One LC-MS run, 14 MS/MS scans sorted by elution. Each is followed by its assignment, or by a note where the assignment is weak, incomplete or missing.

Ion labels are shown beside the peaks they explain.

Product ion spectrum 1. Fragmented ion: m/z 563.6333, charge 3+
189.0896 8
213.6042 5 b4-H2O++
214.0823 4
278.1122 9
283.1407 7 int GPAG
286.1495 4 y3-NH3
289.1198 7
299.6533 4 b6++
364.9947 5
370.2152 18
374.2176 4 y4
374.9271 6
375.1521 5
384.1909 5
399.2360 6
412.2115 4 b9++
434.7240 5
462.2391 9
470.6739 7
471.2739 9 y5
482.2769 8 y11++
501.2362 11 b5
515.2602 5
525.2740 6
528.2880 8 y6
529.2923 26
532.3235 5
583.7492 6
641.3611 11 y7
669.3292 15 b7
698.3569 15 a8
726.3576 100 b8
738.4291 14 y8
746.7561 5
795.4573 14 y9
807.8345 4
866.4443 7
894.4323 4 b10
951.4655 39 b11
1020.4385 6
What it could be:
1) RGETGPAGPAGPIGPAGAR, near certain, 99%
Monoisotopic mass: 1687.8754 Da; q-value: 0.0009; Protein match: Collagen alpha-1(I) chain (Col1a1, P11087); Residues: 1055-1073; Observed mass: 1687.878 Da; Order not fixed by the main ion series: R1-G5, A16-R19

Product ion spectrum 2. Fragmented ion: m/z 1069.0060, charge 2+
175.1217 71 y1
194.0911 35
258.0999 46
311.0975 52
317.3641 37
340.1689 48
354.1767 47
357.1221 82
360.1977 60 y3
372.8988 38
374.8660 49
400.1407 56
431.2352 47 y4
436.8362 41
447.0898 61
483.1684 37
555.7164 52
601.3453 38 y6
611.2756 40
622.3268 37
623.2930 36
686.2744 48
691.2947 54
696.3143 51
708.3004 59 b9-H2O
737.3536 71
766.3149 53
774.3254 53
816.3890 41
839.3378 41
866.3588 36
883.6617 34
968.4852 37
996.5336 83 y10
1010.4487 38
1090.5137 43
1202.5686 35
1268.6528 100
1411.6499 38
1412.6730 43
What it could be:
1) GSP[Oxidation]GADGPAGSP[Oxidation]GTP[Oxidation]GPQGIAGQR, long shot, 35%
Observed mass: 2135.997 Da

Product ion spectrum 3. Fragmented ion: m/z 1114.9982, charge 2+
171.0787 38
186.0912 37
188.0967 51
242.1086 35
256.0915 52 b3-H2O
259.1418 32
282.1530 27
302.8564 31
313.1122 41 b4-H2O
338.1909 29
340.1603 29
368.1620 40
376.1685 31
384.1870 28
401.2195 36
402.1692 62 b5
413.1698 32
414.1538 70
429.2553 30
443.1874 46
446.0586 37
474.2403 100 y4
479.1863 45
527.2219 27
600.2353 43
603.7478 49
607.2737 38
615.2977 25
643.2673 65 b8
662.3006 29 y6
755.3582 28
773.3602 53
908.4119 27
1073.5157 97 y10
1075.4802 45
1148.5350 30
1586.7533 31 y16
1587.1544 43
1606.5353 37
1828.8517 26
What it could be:
1) GDTGAP[Oxidation]GAP[Oxidation]GSQGAP[Oxidation]GLQGMP[Oxidation]GER, toss-up, 40%
Observed mass: 2227.982 Da

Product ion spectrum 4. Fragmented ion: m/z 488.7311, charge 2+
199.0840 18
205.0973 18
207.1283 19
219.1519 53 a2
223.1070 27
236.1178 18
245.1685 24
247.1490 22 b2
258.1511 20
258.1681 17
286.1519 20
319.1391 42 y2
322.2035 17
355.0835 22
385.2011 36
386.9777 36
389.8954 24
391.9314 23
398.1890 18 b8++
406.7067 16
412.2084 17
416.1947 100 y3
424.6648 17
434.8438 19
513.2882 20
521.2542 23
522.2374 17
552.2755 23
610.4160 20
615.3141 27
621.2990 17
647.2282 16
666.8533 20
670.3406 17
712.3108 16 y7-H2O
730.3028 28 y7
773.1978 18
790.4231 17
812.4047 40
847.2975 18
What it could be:
1) VFADGAPHY, very likely, 90%
Monoisotopic mass: 975.4450 Da; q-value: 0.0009; Observed mass: 975.448 Da; Order not fixed by the main ion series: V1-F2, A3-A6

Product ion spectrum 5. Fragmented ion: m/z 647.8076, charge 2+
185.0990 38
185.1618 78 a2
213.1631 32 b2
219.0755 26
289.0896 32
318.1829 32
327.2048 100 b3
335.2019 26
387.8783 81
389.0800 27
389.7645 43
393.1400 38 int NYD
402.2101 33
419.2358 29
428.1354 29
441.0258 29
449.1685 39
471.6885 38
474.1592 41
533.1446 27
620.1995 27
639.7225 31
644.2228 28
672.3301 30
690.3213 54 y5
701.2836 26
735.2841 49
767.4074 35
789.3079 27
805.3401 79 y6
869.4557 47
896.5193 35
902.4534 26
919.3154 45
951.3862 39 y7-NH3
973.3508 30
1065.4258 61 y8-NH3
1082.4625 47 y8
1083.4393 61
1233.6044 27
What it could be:
1) LVNYDENNWK, likely, 75%
Observed mass: 1293.601 Da

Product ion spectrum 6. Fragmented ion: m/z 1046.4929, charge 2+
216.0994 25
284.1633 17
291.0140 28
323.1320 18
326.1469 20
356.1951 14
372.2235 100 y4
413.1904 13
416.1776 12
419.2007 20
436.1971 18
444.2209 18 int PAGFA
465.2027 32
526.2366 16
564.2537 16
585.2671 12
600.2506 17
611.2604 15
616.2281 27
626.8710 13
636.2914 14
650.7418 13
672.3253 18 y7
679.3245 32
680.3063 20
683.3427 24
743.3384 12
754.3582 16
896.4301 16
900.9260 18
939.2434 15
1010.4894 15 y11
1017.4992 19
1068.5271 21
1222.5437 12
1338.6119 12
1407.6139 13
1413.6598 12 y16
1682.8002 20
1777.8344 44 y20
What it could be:
1) GEAGPP[Oxidation]GPAGFAGPP[Oxidation]GADGQPGAK, long shot, 30%
Observed mass: 2090.971 Da

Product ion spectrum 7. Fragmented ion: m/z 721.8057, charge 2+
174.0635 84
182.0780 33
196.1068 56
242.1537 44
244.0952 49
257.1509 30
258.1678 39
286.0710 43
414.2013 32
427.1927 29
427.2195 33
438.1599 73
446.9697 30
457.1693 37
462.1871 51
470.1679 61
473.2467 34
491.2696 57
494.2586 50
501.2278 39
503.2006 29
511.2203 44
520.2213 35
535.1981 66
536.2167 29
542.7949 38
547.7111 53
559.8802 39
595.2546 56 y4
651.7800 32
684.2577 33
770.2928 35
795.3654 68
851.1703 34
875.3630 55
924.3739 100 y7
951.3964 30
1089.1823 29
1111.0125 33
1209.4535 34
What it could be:
1) FADANEAESWM[Oxidation]R, toss-up, 45%
Observed mass: 1441.597 Da

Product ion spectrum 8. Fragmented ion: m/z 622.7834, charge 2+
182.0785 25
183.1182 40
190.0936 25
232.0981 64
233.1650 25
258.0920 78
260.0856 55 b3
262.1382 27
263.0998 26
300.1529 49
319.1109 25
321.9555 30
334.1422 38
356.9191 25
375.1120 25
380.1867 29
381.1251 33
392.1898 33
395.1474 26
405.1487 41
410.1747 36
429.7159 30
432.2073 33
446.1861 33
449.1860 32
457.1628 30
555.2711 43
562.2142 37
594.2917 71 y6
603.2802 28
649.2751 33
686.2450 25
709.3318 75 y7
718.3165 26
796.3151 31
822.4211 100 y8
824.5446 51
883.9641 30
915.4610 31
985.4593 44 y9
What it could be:
1) DGSYLDGSGFAR, toss-up, 60%
Observed mass: 1243.552 Da

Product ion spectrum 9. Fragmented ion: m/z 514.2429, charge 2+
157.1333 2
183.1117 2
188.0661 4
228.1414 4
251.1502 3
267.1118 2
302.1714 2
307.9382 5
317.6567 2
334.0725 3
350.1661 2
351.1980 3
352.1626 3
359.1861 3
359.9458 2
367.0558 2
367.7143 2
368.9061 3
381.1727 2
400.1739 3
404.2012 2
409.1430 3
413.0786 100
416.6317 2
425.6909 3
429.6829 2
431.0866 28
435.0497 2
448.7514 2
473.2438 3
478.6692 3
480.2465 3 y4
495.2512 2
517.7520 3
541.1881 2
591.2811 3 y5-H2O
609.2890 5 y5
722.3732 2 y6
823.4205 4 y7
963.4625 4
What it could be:
1) GM[Oxidation]TLEEGFK, very likely, 90%
Monoisotopic mass: 1026.4692 Da; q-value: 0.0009; Protein match: Tubulointerstitial nephritis antigen-like (Tinag, Q9WUR0); Residues: 180-188; Observed mass: 1026.471 Da; Order not fixed by the main ion series: G1-M2, E6-K9

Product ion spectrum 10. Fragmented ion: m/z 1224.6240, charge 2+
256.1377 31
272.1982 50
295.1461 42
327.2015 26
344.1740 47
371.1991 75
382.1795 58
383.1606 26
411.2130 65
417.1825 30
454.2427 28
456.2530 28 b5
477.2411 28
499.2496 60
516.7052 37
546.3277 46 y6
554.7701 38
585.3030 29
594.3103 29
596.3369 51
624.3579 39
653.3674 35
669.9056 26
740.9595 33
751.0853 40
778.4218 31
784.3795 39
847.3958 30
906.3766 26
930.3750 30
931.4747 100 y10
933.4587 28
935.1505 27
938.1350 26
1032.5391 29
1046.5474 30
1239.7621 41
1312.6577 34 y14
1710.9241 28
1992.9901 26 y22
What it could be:
1) GEVGLP[Oxidation]GLSGPVGPP[Oxidation]GNP[Oxidation]GTNGLTGAK, long shot, 35%
Observed mass: 2447.233 Da

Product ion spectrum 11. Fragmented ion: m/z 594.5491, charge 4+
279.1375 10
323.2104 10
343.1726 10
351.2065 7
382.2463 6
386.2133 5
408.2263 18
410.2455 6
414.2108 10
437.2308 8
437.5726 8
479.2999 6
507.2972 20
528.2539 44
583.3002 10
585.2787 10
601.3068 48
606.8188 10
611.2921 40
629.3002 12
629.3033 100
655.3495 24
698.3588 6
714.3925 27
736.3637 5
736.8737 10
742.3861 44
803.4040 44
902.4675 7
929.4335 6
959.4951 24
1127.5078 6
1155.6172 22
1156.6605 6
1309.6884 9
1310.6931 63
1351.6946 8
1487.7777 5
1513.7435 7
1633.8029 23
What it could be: unidentified
Observed mass: 2374.167 Da

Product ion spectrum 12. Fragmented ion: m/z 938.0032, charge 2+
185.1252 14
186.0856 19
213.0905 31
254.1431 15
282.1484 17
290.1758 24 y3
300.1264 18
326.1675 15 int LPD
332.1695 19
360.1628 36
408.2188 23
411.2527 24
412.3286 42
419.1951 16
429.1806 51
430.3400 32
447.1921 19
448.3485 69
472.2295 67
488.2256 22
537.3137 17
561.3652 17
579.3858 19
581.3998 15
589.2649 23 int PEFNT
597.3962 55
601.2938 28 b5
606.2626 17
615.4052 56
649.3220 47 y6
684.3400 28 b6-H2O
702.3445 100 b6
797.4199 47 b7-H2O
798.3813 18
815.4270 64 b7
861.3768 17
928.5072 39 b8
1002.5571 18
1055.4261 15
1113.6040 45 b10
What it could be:
1) IPEFNTIIGQLPDFSAI, very likely, 90%
Monoisotopic mass: 1873.9826 Da; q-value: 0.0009; Protein match: Meprin A subunit alpha (Mep1a, P28825); Residues: 231-247; Observed mass: 1873.992 Da; Order not fixed by the main ion series: I1-N5, G9-Q10, P12-F14, S15-I17

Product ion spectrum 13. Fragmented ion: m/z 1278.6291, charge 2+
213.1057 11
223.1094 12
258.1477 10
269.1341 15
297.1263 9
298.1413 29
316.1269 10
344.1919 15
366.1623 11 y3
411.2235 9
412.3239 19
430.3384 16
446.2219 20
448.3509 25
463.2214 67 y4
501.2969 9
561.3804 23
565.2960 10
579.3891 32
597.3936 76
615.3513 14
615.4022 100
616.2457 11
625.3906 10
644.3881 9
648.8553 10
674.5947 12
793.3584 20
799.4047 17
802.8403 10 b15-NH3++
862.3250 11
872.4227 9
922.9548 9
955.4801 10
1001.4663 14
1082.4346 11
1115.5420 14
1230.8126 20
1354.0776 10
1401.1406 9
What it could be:
1) AADEDELKEIAFDSSLVFIPAEF, toss-up, 60%
Observed mass: 2555.244 Da

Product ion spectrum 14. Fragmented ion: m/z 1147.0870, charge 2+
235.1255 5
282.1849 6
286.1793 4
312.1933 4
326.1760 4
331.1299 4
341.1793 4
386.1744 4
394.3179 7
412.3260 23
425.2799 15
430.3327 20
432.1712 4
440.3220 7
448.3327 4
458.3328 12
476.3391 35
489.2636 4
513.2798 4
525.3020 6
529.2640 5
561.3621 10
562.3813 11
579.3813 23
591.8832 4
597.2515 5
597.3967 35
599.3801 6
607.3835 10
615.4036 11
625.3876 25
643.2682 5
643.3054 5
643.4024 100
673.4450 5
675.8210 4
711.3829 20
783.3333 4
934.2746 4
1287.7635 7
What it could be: not identified
Observed mass: 2292.159 Da

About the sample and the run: The sample is from Mus musculus. Cleaved with trypsin. Instrument: impact II.